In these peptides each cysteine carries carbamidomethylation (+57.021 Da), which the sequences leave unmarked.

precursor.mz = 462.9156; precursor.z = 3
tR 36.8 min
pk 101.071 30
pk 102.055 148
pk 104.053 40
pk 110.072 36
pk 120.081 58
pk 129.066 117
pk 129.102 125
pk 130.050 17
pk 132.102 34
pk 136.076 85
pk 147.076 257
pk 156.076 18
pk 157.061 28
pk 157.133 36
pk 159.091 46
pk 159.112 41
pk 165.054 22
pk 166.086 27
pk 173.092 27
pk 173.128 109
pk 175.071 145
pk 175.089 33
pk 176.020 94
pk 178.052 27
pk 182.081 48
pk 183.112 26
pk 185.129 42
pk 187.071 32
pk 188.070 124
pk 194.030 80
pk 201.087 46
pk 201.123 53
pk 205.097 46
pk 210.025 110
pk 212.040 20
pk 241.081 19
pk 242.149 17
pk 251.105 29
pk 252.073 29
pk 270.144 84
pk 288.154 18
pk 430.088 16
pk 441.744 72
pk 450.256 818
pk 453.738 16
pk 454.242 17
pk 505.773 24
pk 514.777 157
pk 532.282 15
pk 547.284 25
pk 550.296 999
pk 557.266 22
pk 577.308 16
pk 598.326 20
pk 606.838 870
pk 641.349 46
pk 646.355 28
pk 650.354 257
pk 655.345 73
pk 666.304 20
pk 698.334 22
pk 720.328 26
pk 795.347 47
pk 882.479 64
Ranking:
- SSLAEPRVSVREG	very high, 99%
Modifications: none; Chemical formula: C57H99N19O21; Calculated monoisotopic mass: 1385.7263 Da; Precursor error: -1.0 ppm; Intensity explained: 73%; Bond coverage: 7 of 12; From protein: Fatty acid synthase (FASN, P49327); Protein's organism: Homo sapiens; Specificity: one end was not made by the enzyme; Stretches of unproven order: P6-R7, S9-G13
Interpreted peaks:
pk 101.071 30 ?
pk 102.055 148 Imm-E
pk 104.053 40 ?
pk 110.072 36 ?
pk 120.081 58 ?
pk 129.066 117 ?
pk 129.102 125 ?
pk 130.050 17 ?
pk 132.102 34 ?
pk 136.076 85 ?
pk 147.076 257 a2
pk 156.076 18 ?
pk 157.061 28 b2-H2O
pk 157.133 36 int LA-CO
pk 159.091 46 ?
pk 159.112 41 ?
pk 165.054 22 ?
pk 166.086 27 ?
pk 173.092 27 int AE-CO
pk 173.128 109 int SL-CO
pk 175.071 145 b2
pk 175.089 33 ?
pk 176.020 94 ?
pk 178.052 27 ?
pk 182.081 48 ?
pk 183.112 26 int SL-H2O
pk 185.129 42 int LA
pk 187.071 32 y2-H2O
pk 188.070 124 ?
pk 194.030 80 ?
pk 201.087 46 int AE
pk 201.123 53 int SL
pk 205.097 46 ?
pk 210.025 110 ?
pk 212.040 20 ?
pk 241.081 19 ?
pk 242.149 17 ?
pk 251.105 29 ?
pk 252.073 29 ?
pk 270.144 84 b3-H2O
pk 288.154 18 b3
pk 430.088 16 ?
pk 441.744 72 y8-NH3^2+
pk 450.256 818 y8^2+
pk 453.738 16 ?
pk 454.242 17 int AEPR
pk 505.773 24 y9-H2O^2+
pk 514.777 157 y9^2+
pk 532.282 15 ?
pk 547.284 25 y5
pk 550.296 999 y10^2+
pk 557.266 22 ?
pk 577.308 16 ?
pk 598.326 20 y11-NH3^2+
pk 606.838 870 y11^2+
pk 641.349 46 y12-H2O^2+
pk 646.355 28 y6
pk 650.354 257 y12^2+
pk 655.345 73 ?
pk 666.304 20 ?
pk 698.334 22 ?
pk 720.328 26 ?
pk 795.347 47 ?
pk 882.479 64 y8-NH3

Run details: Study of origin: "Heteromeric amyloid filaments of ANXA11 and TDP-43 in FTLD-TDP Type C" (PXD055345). The sample was taken from Homo sapiens. Sample conditions: material: prefrontal cortex, sarkosyl-insoluble filament extract; clinical group: FTLD-TDP type C; extract: sarkosyl-insoluble, chymotrypsin digest; fraction: 1. Protease: chymotrypsin. Tandem mass spectra were obtained on Q Exactive Plus by means of HCD fragmentation.